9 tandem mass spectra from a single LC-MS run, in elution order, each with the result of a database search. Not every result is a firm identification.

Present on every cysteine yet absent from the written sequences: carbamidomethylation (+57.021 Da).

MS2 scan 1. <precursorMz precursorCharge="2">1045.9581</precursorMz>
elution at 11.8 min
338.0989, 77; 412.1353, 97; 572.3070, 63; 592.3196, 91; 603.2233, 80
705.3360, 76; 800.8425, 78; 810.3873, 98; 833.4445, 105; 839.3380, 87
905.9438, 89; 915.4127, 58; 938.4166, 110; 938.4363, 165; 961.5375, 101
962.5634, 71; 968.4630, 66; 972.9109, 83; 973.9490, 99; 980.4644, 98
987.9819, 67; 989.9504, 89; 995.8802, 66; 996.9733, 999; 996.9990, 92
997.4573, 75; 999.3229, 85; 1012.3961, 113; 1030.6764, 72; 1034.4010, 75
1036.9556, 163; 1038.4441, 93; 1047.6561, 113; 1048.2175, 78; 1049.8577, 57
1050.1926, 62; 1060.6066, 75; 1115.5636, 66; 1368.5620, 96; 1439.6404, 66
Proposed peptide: SEEEQSSSS[Phospho]VKKDETNVK
Estimated probability: 30%
Next best: SEEEQSS[Phospho]SSVKKDETNVK - 25%; SEEEQSSS[Phospho]SVKKDETNVK - 15%; SEEEQS[Phospho]SSSVKKDETNVK - 10%; something unlisted - 20%
Localization is not certain.
Source protein: Heterogeneous nuclear ribonucleoproteins C1/C2 (HNRNPC, P07910)
Explained peaks for the leading candidate: 705.34 -> y6, 833.44 -> y7, 961.54 -> y8, 1060.61 -> y9, 603.22 -> b5, 972.91 -> b17^2, 572.31 -> y5-H2O, 1368.56 -> b12-H2O, 996.97 -> prec-H3PO4^2, 1036.96 -> prec-H2O^2

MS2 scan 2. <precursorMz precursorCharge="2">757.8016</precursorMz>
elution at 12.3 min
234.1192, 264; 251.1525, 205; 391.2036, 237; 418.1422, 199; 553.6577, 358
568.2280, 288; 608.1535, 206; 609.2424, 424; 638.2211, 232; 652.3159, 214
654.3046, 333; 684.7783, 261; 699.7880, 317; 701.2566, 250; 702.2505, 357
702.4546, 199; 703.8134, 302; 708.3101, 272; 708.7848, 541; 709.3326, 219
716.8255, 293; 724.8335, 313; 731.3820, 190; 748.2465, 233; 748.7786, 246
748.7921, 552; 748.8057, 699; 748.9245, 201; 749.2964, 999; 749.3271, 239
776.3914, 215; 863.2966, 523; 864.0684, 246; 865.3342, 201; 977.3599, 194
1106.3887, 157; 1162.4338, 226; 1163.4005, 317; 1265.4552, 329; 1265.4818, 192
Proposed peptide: IHTGENPY[Phospho]ECSK
Estimated probability: 99%
Mods: phosphorylation on Y8
Calculated monoisotopic mass: 1513.5909 Da
Mass error: -1.5 ppm
Source protein: Zinc finger protein 391 (ZNF391, Q9UJN7)
Explained peaks: 863.30 -> y6, 977.36 -> y7, 1106.39 -> y8, 1163.40 -> y9, 701.26 -> y11^2, 251.15 -> b2, 652.32 -> b6, 748.25 -> y5-H2O, 391.20 -> b4-H2O, 748.79 -> prec-H2O^2, 749.30 -> prec-NH3^2

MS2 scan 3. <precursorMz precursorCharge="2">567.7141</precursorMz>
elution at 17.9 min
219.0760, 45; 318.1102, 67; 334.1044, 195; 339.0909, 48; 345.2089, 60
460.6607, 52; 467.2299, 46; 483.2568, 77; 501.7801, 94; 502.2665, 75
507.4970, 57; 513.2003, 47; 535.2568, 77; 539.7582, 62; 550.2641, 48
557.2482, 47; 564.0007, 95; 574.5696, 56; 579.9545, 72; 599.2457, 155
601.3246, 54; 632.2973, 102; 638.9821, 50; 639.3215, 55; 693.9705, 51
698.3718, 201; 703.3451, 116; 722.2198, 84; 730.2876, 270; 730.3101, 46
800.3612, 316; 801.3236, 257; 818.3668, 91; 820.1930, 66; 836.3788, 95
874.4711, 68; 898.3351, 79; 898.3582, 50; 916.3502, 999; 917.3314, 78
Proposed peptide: SMDAMSS[Phospho]PTK
Estimated probability: 80%
Next best: SMDAMS[Phospho]SPTK - 15%
Localization is not certain.
Source protein: Microtubule-actin cross-linking factor 1, isoforms 1/2/3/4/5 (MACF1, Q9UPN3)
Explained peaks for the leading candidate: 345.21 -> y3, 599.25 -> y5, 730.29 -> y6, 801.32 -> y7, 916.35 -> y8, 219.08 -> b2, 334.10 -> b3, 703.35 -> y7-H3PO4, 818.37 -> y8-H3PO4, 898.34 -> y8-H2O, 318.11 -> int. MDA

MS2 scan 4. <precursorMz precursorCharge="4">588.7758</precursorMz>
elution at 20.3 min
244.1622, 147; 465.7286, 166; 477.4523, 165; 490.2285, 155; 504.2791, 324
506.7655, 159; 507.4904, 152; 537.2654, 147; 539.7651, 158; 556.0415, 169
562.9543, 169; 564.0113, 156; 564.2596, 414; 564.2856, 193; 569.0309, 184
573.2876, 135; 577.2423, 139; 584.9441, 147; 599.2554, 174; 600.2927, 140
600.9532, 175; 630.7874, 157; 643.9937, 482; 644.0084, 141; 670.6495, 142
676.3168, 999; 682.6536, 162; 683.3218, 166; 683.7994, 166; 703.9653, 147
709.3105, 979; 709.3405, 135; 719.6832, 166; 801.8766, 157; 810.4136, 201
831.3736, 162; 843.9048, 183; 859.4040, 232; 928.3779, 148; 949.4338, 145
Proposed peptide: VKPET[Phospho]PPRQSHSGSIS[Phospho]PYPK
Estimated probability: 30%
Next best: VKPET[Phospho]PPRQSHSGS[Phospho]ISPYPK - 5%; something unlisted - 65%
Localization is not certain.
Explained peaks for the leading candidate: 244.16 -> y2, 504.28 -> y4, 859.40 -> y15^2, 564.01 -> y19^4, 801.88 -> y14-H2O^2, 810.41 -> y15-H3PO4^2, 564.29 -> prec-H3PO4^4, 564.26 -> y19^4 M+1

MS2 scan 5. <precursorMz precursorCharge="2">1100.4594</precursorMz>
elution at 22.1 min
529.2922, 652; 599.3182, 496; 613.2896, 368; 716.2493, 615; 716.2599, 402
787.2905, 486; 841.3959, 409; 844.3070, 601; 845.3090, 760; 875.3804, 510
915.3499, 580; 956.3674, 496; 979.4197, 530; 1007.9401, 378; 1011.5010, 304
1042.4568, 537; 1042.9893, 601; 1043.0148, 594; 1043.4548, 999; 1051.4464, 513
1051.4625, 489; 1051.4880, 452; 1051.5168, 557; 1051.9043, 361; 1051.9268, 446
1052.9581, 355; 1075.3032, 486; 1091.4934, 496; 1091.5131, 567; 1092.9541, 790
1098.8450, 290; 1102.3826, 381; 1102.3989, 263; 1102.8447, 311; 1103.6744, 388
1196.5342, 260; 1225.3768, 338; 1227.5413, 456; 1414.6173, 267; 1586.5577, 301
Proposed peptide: GLAEVQQDGEAEEGATS[Phospho]DGEK
Estimated probability: 70%
Next best: GLAEVQQDGEAEEGAT[Phospho]SDGEK - 20%
Localization is not certain.
Source protein: A-kinase anchor protein 12 (AKAP12, Q02952)
Explained peaks for the leading candidate: 716.25 -> y6, 787.29 -> y7, 844.31 -> y8, 1102.40 -> y10, 915.35 -> y17^2, 841.40 -> b8, 1227.54 -> b12, 875.38 -> y9-H3PO4, 1051.46 -> prec-H3PO4^2

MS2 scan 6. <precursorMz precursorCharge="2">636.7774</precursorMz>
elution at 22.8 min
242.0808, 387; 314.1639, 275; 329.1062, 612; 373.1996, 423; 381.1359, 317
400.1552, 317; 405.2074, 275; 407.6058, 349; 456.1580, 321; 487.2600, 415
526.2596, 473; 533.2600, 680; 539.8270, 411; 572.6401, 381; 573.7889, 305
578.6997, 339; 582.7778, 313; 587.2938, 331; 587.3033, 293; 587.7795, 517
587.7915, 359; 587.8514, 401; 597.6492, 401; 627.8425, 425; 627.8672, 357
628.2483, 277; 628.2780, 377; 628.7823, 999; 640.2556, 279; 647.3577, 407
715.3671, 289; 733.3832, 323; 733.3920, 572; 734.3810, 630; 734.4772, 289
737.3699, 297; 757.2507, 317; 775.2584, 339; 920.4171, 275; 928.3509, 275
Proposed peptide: DSGS[Phospho]ISLQETR
Estimated probability: 55%
Next best: DSGSIS[Phospho]LQETR - 15%; DS[Phospho]GSISLQETR - 15%
Localization is not certain.
Source protein: STE20-like serine/threonine-protein kinase (SLK, Q9H2G2)
Explained peaks for the leading candidate: 405.21 -> y3, 533.26 -> y4, 733.38 -> y6, 715.37 -> y6-H2O, 242.08 -> b3-H2O, 329.11 -> b4-H3PO4, 587.79 -> prec-H3PO4^2

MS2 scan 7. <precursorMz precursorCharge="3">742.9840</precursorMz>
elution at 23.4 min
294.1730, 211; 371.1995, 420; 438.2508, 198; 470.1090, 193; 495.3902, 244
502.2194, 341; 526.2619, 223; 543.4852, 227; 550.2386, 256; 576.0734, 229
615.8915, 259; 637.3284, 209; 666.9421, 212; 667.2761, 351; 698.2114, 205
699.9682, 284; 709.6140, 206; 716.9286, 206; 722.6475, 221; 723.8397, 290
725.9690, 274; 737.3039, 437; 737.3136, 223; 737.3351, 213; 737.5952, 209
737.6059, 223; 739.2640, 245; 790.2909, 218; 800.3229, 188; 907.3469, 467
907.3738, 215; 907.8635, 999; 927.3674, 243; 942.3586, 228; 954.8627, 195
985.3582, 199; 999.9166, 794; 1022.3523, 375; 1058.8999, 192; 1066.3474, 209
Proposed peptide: DIGKPEVEY[Phospho]DCDNLQHSK
Estimated probability: 60%
Next best: something unlisted - 40%
Explained peaks: 371.20 -> y3, 907.35 -> y14^2, 999.92 -> y16^2, 666.94 -> y16^3, 737.30 -> prec-NH3^3, 667.28 -> y16^3 M+1

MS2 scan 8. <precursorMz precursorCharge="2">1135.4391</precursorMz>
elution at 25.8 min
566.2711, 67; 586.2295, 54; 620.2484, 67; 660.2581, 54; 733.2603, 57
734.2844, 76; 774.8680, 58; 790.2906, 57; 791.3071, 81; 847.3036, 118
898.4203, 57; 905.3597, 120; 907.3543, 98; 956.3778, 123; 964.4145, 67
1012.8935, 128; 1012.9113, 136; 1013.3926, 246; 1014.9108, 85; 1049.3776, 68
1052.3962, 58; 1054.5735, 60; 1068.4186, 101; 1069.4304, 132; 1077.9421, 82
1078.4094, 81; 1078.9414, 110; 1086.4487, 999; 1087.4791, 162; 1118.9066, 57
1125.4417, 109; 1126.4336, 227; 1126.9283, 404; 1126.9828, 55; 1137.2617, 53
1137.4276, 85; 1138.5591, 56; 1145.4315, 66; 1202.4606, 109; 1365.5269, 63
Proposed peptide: NMGGPYGGGNYGPGGSGGSGGY[Phospho]GGR
Estimated probability: 70%
Next best: NMGGPYGGGNYGPGGSGGS[Phospho]GGYGGR - 30%
Localization is not certain.
Source protein: Heterogeneous nuclear ribonucleoproteins A2/B1 (HNRNPA2B1, P22626)
Explained peaks for the leading candidate: 733.26 -> y7, 790.29 -> y8, 847.30 -> y9, 1145.43 -> y13, 1202.46 -> y14, 1365.53 -> y15, 907.35 -> y20^2, 1012.89 -> y23^2, 1078.41 -> y24^2, 620.25 -> b6, 734.28 -> b8, 791.31 -> b9, 905.36 -> b10, 1068.42 -> b11, 1125.44 -> b12, 1069.43 -> y24-H2O^2, 1086.45 -> prec-H3PO4^2, 1126.43 -> prec-H2O^2, 1126.93 -> prec-NH3^2, 1013.39 -> y23^2 M+1

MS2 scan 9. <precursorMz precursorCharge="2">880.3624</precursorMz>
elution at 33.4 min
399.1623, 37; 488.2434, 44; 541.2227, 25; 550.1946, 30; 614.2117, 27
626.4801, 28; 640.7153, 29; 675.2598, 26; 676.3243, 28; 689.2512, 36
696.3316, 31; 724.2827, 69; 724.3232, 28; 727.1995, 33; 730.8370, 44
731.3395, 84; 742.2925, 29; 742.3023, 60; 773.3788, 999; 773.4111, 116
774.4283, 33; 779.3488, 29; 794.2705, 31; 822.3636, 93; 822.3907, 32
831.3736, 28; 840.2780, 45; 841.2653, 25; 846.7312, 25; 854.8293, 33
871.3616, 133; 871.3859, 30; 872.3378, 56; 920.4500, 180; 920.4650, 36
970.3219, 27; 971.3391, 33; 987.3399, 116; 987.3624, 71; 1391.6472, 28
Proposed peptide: NSS[Phospho]QDDLFPTSDTPR
Estimated probability: 85%
Next best: NS[Phospho]SQDDLFPTSDTPR - 15%
Localization is not certain.
Mods: phosphorylation on S3
Calculated monoisotopic mass: 1758.7098 Da
Mass error: +0.3 ppm
Source protein: RNA polymerase II-associated protein 3 (RPAP3, Q9H6T3)
Explained peaks for the leading candidate: 488.24 -> y4, 676.32 -> y6, 773.38 -> y7, 920.45 -> y8, 1391.65 -> y12, 696.33 -> y12^2, 727.20 -> b6, 840.28 -> b7, 987.34 -> b8, 730.84 -> y13-H3PO4^2, 399.16 -> b4-H3PO4, 742.30 -> b7-H3PO4, 970.32 -> b8-NH3, 831.37 -> prec-H3PO4^2, 871.36 -> prec-H2O^2

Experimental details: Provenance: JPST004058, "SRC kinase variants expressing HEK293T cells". Sampled organism(s): Homo sapiens. The sample: strain: HEK293T; material: cell lysate; extract: TiO2 phosphopeptide enrichment. Protein cleavage by trypsin.